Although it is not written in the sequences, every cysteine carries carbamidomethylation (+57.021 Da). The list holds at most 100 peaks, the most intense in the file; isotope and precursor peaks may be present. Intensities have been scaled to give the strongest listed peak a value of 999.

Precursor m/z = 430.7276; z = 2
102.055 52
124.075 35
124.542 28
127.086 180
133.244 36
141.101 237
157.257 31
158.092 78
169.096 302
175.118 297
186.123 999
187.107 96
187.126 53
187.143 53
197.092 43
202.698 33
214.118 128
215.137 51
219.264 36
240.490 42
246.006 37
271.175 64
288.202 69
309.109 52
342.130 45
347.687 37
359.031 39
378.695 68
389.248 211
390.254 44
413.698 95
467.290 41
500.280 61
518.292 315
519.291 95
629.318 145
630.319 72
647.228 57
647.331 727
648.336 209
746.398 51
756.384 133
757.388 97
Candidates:
- NVEETLR - 0.99
Mods: none | Error: +0.8 ppm | Matched intensity: 67% | Cleavages seen: 6 of 6 | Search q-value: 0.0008 | Protein match: thioredoxin-dependent peroxiredoxin (DASC09_050550, A0AAV5QU28) | Location: 148-154 | Order not fixed by the main ion series: none
Fragment annotation:
| m/z | ion |
|---|---|
| 102.06 | imm. E |
| 158.09 | y1-NH3 |
| 175.12 | y1 |
| 186.12 | a2 |
| 187.13 | a2 M+1 |
| 187.14 | int. TL-CO |
| 197.09 | b2-NH3 |
| 214.12 | b2 |
| 215.14 | int. TL |
| 271.18 | y2-NH3 |
| 288.20 | y2 |
| 389.25 | y3 |
| 390.25 | y3 M+1 |
| 500.28 | y4-H2O |
| 518.29 | y4 |
| 629.32 | y5-H2O |
| 630.32 | y5-H2O M+1 |
| 647.33 | y5 |
| 648.34 | y5 M+1 |
| 746.40 | y6 |

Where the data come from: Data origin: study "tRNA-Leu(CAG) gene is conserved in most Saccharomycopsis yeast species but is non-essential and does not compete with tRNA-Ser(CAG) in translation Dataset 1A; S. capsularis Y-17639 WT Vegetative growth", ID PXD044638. Sample from Saccharomycopsis capsularis. The sample: strain: NRRL Y-17639; genotype: wild type; material: cells; medium: YPD agar; time: vegetative growth, 3 days. Proteolysis: trypsin. Fragmentation by HCD; spectra measured on Q Exactive.